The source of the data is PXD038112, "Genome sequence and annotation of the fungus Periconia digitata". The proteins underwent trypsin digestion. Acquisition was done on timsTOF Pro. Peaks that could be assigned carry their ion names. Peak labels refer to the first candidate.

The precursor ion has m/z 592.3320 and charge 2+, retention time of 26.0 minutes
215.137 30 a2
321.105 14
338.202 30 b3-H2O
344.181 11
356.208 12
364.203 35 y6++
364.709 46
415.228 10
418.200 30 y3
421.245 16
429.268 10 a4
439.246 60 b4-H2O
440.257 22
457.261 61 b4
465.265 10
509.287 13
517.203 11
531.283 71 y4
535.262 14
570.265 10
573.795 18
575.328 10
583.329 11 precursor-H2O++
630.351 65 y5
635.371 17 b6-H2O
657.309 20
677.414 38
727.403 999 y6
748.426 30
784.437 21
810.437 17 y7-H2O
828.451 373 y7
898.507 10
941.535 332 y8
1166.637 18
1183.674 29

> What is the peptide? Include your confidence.
EIITPVIENR
Confidence: very strong, 99%

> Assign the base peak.
That peak, m/z 727.403, is y6: the last 6 residues (PVIENR), charge 1+.

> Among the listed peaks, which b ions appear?
b4.

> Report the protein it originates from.
Cytochrome P450 monooxygenase (PDIGIT_LOCUS14606, A0A9W4UT87), residues 251 to 260.

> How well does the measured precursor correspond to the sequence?
The computed m/z is 592.3377; the error is therefore -9.6 ppm.